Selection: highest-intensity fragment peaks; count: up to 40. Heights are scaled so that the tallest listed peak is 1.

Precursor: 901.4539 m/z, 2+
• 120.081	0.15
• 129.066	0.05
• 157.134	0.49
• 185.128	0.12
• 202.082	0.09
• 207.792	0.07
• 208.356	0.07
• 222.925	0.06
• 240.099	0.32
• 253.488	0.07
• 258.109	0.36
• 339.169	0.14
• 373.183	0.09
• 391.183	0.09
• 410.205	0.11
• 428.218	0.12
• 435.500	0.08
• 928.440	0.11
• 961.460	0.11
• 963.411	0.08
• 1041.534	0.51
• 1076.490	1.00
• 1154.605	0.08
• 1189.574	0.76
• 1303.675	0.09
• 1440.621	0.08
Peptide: AIFDSNIINFYLDEK
Confidence: fairly high, 90%
Modifications: none
Cleavages seen: 5 of 14
Species: Trichoplusia ni
Residues the ladder does not order: A1-I2, F3-N6, N9-L12, D13-K15
Peak annotations:
• 120.081	0.15 [Imm-F]
• 129.066	0.05 [?]
• 157.134	0.49 [a2]
• 185.128	0.12 [b2]
• 202.082	0.09 [?]
• 207.792	0.07 [?]
• 208.356	0.07 [?]
• 222.925	0.06 [?]
• 240.099	0.32 [?]
• 253.488	0.07 [?]
• 258.109	0.36 [?]
• 339.169	0.14 [?]
• 373.183	0.09 [?]
• 391.183	0.09 [y3]
• 410.205	0.11 [?]
• 428.218	0.12 [?]
• 435.500	0.08 [?]
• 928.440	0.11 [y7]
• 961.460	0.11 [?]
• 963.411	0.08 [?]
• 1041.534	0.51 [y8]
• 1076.490	1.00 [?]
• 1154.605	0.08 [y9]
• 1189.574	0.76 [?]
• 1303.675	0.09 [?]
• 1440.621	0.08 [?]

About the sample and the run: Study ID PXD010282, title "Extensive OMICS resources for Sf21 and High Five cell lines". Organisms in this study: Spodoptera frugiperda and Trichoplusia ni. The proteins underwent trypsin digestion. Where isotope peaks gave a fragment's charge, it was converted to its singly charged m/z.